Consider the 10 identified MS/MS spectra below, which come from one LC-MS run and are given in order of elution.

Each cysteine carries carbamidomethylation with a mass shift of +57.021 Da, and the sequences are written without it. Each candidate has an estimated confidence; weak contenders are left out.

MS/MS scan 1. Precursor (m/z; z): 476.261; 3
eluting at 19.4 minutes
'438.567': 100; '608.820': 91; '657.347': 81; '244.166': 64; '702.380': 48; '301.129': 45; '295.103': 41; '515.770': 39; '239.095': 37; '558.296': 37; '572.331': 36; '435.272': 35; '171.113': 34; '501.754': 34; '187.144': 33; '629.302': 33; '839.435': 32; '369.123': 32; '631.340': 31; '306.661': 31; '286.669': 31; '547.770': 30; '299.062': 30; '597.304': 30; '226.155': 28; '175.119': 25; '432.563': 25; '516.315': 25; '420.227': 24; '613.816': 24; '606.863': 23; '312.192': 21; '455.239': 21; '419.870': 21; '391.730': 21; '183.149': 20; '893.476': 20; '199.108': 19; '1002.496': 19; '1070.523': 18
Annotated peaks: [(244.17, "y2 +PK"), (516.32, "y5 +GSK"), (631.34, "y6 +D"), (702.38, "y7 +A"), (839.44, "y8 +H"), (420.23, "y8^2+"), (1002.50, "y9 +Y"), (501.75, "y9^2+"), (558.30, "y10^2+ +L"), (608.82, "y11^2+ +T"), (657.35, "y12^2+ +P"), (438.57, "y12^3+"), (312.19, "b3 +LPT"), (226.16, "y2-H2O"), (183.15, "a2")]
Best candidate: LPTLYHADGSKPK [secure]
Mods: none
Cleavages seen: 9 of 12

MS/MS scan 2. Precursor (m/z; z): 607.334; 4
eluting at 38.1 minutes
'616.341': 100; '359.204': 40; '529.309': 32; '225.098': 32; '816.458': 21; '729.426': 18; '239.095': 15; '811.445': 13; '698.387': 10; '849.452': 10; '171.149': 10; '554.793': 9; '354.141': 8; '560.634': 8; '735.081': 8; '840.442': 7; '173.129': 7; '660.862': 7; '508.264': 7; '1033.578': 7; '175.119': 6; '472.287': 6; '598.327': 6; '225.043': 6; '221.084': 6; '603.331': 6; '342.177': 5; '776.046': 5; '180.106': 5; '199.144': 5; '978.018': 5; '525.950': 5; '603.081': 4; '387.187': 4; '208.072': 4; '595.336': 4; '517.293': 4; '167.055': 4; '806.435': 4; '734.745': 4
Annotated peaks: [(175.12, "y1 +R"), (359.20, "y3 +PS"), (180.11, "y3^2+"), (472.29, "y4 +I"), (529.31, "y5 +G"), (616.34, "y6 +S"), (729.43, "y7 +I"), (816.46, "y8 +S"), (734.75, "y20^3+"), (225.10, "b2 +SH"), (354.14, "b3 +E"), (1033.58, "b9"), (517.29, "b9^2+"), (698.39, "b12^2+ +KYA"), (849.45, "b15^2+ +SQS"), (978.02, "b18^2+ +ISG"), (342.18, "y3-NH3"), (598.33, "y6-H2O"), (840.44, "b15-H2O^2+"), (603.08, "precursor-NH3^4+"), (603.33, "precursor-NH3^4+ isotope"), (735.08, "y20^3+ isotope")]
Best candidate: SHESPRLLIKYASQSISGIPSR [secure]
Mods: none
Cleavages seen: 11 of 21

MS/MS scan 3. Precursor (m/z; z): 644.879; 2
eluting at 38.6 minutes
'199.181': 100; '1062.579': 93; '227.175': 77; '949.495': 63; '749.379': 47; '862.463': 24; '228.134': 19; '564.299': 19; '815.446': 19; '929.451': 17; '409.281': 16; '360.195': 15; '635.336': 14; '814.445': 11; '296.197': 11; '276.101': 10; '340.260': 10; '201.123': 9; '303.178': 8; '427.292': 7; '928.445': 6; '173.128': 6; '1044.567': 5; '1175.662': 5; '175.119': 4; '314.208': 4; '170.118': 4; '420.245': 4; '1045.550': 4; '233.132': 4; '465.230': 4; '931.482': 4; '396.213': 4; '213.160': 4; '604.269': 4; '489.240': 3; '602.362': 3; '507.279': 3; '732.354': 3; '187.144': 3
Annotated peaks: [(420.25, "y4"), (507.28, "y5 +S"), (564.30, "y6 +G"), (635.34, "y7 +A"), (749.38, "y8 +N"), (862.46, "y9 +I"), (949.50, "y10 +S"), (1062.58, "y11 +L"), (1175.66, "y12 +I"), (227.18, "b2 +II"), (340.26, "b3 +L"), (427.29, "b4 +S"), (732.35, "y8-NH3"), (931.48, "y10-H2O"), (1044.57, "y11-H2O"), (1045.55, "y11-NH3"), (409.28, "b4-H2O"), (199.18, "a2"), (173.13, "internal-LS-CO"), (201.12, "internal-LS"), (228.13, "internal-IN"), (296.20, "internal-ILS-H2O"), (314.21, "internal-ILS")]
Best candidate: IILSINAGSSSVK [secure]
Mods: none
Cleavages seen: 9 of 12

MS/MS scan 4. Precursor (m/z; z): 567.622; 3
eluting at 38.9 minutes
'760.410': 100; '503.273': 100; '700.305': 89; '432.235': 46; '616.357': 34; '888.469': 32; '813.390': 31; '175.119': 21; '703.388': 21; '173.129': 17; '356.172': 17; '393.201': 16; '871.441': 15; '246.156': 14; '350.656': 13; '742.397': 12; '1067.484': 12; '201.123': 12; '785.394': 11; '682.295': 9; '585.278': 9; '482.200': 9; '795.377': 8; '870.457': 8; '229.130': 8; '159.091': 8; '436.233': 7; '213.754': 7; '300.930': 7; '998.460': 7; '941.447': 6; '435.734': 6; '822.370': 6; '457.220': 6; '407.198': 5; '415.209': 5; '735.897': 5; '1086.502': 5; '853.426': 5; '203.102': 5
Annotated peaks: [(175.12, "y1 +R"), (246.16, "y2 +A"), (432.24, "y3 +W"), (503.27, "y4 +A"), (616.36, "y5 +I"), (703.39, "y6 +S"), (760.41, "y7 +G"), (888.47, "y8 +Q"), (356.17, "b3 +AFH"), (457.22, "b4 +T"), (585.28, "b5 +Q"), (700.31, "b6 +D"), (350.66, "b6^2+"), (813.39, "b7 +I"), (407.20, "b7^2+"), (941.45, "b8 +Q"), (998.46, "b9 +G"), (229.13, "y2-NH3"), (415.21, "y3-NH3"), (742.40, "y7-H2O"), (870.46, "y8-H2O"), (871.44, "y8-NH3"), (435.73, "y8-H2O^2+"), (682.30, "b6-H2O"), (795.38, "b7-H2O"), (1067.48, "b10-H2O"), (785.39, "a7"), (173.13, "internal-SI-CO"), (201.12, "internal-SI"), (482.20, "internal-HTQD"), (159.09, "imm. W")]
Best candidate: AFHTQDIQGSIAWAR [secure]
Mods: none
Cleavages seen: 12 of 14

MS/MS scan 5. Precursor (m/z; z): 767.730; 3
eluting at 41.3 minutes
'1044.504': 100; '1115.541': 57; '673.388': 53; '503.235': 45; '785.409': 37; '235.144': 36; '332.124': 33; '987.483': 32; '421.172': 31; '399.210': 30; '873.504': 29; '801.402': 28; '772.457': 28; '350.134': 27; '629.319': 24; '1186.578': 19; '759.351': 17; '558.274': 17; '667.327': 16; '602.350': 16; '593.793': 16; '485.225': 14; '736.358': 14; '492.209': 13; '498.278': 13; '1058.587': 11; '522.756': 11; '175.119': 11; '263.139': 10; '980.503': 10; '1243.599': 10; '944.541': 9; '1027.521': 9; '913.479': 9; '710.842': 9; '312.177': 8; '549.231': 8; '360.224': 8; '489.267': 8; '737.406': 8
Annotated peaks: [(360.22, "y3 +NVK"), (489.27, "y4 +E"), (602.35, "y5 +L"), (673.39, "y6 +A"), (772.46, "y7 +V"), (873.50, "y8 +T"), (944.54, "y9 +A"), (1058.59, "y10 +N"), (263.14, "b2 +YV"), (913.48, "b8"), (1027.52, "b9 +N"), (1243.60, "b11 +SE"), (629.32, "y12-NH3^2+"), (235.14, "a2")]
Best candidate: YVGTLHEINSENATVALENVK [secure]
Mods: none
Cleavages seen: 11 of 20
Likely interfering peptide: DSFAAGWGVM(+15.99)VSHR [z=2] - y1 175.12, y2 312.18, b3 350.13, y3 399.21, b4 421.17, b5 492.21, y4 498.28, b6 549.23, y7 801.40, y8 987.48, y9 1044.50, y10 1115.54, y11 1186.58

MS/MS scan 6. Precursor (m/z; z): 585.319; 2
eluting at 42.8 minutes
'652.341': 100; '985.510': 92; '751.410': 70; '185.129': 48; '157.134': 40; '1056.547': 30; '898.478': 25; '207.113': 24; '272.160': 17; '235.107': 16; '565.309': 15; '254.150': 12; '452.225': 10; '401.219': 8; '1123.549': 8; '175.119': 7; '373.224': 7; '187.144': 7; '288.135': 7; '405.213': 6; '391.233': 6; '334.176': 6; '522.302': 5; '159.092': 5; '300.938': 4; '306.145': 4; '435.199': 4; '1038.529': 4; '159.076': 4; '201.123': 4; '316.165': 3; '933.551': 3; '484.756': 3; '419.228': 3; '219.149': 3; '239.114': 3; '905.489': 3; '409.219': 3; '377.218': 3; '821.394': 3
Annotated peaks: [(175.12, "y1 +R"), (452.23, "y3 +NY"), (565.31, "y4 +I"), (652.34, "y5 +S"), (751.41, "y6 +V"), (898.48, "y7 +F"), (985.51, "y8 +S"), (1056.55, "y9 +A"), (185.13, "b2 +IA"), (272.16, "b3 +S"), (419.23, "b4 +F"), (435.20, "y3-NH3"), (1038.53, "y9-H2O"), (254.15, "b3-H2O"), (401.22, "b4-H2O"), (157.13, "a2"), (391.23, "a4"), (159.08, "internal-AS"), (201.12, "internal-SI"), (207.11, "internal-SF-CO"), (235.11, "internal-SF"), (288.14, "internal-ASF-H2O"), (306.15, "internal-ASF"), (316.17, "internal-SFV-H2O"), (334.18, "internal-SFV"), (405.21, "internal-ASFV")]
Best candidate: IASFVSINYR [secure]
Mods: none
Cleavages seen: 8 of 9

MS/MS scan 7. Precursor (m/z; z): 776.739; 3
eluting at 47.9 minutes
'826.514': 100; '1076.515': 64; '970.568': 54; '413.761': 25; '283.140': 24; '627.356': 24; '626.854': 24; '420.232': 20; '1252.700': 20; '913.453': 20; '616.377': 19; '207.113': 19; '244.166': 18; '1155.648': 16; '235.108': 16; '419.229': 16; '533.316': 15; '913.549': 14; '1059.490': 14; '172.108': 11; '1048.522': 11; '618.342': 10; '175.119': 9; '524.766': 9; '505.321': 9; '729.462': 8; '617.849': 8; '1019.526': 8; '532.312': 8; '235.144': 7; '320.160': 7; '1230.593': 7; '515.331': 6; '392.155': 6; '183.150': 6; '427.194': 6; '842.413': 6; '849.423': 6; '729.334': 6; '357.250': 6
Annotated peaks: [(175.12, "y1 +R"), (515.33, "y4 +NII"), (616.38, "y5 +T"), (729.46, "y6 +L"), (826.51, "y7 +P"), (413.76, "y7^2+"), (913.55, "y8 +S"), (970.57, "y9 +G"), (1155.65, "y11 +GQ"), (1252.70, "y12 +P"), (626.85, "y12^2+"), (235.11, "b2 +AY"), (913.45, "b8"), (1076.52, "b9 +Y"), (1230.59, "b11 +PG"), (617.85, "y12-H2O^2+"), (618.34, "y12-NH3^2+"), (1059.49, "b9-NH3"), (207.11, "a2"), (1048.52, "a9"), (283.14, "internal-PGQ"), (392.16, "internal-NNY"), (427.19, "internal-PGQGS"), (627.36, "y12^2+ isotope")]
Best candidate: AYLSLHNNYPGQGSPLTNIIR [secure]
Mods: none
Cleavages seen: 12 of 20

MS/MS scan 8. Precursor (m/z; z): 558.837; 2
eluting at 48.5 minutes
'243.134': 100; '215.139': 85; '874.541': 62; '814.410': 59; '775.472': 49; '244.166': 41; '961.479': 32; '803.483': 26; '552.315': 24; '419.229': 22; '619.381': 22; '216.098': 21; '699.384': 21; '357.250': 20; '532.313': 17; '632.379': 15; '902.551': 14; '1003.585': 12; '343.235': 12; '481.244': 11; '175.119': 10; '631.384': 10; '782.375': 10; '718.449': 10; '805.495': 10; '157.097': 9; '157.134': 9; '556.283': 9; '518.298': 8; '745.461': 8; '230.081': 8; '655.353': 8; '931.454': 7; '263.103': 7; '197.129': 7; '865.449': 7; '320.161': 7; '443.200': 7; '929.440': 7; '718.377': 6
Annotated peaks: [(244.17, "y2 +PK"), (357.25, "y3 +L"), (619.38, "y5 +YV"), (718.45, "y6 +V"), (775.47, "y7 +G"), (874.54, "y8 +V"), (1003.59, "y9 +E"), (243.13, "b2 +LE"), (215.14, "a2"), (157.10, "internal-VG"), (320.16, "internal-GVY"), (419.23, "internal-VGVY")]
Best candidate: LEVGVYVLPK [secure]
Mods: none
Cleavages seen: 7 of 9

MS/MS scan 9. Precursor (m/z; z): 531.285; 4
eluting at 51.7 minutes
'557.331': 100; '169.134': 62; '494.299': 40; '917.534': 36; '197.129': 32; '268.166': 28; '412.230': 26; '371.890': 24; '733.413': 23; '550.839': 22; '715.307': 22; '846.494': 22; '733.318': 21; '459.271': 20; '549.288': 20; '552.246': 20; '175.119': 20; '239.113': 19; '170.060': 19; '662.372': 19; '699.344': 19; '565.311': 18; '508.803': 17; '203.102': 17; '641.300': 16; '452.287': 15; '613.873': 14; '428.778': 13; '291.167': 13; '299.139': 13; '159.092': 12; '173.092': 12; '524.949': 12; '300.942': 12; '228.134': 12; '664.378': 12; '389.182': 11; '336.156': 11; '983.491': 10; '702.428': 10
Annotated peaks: [(412.23, "y3 +HQK"), (549.29, "y4 +H"), (662.37, "y5 +L"), (733.41, "y6 +A"), (846.49, "y7 +L"), (917.53, "y8 +A"), (459.27, "y8^2+"), (508.80, "y9^2+ +V"), (557.33, "y10^2+ +P"), (371.89, "y10^3+"), (613.87, "y11^2+ +L"), (173.09, "b2 +TA"), (336.16, "b3 +Y"), (733.32, "b6 +YSF"), (715.31, "b6-H2O"), (169.13, "internal-PV-CO"), (197.13, "internal-PV"), (268.17, "internal-PVA"), (452.29, "internal-PVALA")]
Best candidate: TAYYSFYLPVALALHHQK [secure]
Mods: none
Cleavages seen: 12 of 17

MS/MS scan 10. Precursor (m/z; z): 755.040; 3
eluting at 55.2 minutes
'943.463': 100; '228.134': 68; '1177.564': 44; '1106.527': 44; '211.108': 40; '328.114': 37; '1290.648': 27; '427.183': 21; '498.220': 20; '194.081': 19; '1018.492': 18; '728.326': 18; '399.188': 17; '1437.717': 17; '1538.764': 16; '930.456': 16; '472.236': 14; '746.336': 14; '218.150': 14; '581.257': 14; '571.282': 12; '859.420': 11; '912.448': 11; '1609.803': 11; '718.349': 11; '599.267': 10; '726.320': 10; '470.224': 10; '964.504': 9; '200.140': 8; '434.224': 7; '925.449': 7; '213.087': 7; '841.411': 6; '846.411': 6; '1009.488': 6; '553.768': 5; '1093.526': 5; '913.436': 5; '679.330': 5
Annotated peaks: [(218.15, "y2 +AK"), (434.22, "y4 +TD"), (571.28, "y5 +H"), (718.35, "y6 +F"), (846.41, "y7 +Q"), (943.46, "y8 +P"), (472.24, "y8^2+"), (1106.53, "y9 +Y"), (553.77, "y9^2+"), (1177.56, "y10 +A"), (1290.65, "y11 +L"), (1437.72, "y12 +F"), (1538.76, "y13 +T"), (1609.80, "y14 +A"), (912.45, "y16^2+ +DV"), (1018.49, "y18^2+ +PD"), (679.33, "y18^3+"), (228.13, "b2 +VQ"), (925.45, "y8-H2O"), (1009.49, "y18-H2O^2+"), (211.11, "b2-NH3"), (200.14, "a2"), (213.09, "internal-PD"), (328.11, "internal-PDD"), (427.18, "internal-PDDV"), (498.22, "internal-PDDVA"), (599.27, "internal-PDDVAT"), (726.32, "internal-PQFHTD")]
Best candidate: VQPDDVATFLAYPQFHTDAK [secure]
Mods: none
Cleavages seen: 14 of 19

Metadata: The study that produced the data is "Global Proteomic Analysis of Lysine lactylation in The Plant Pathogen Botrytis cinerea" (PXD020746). Sample details: organism: Botrytis cinerea; strain: B05.10; material: mycelium; genotype: wild type; medium: YEPD; extract: anti-lactyllysine enriched tryptic peptides. Protease: trypsin. Run on Q Exactive HF, fragmented with HCD.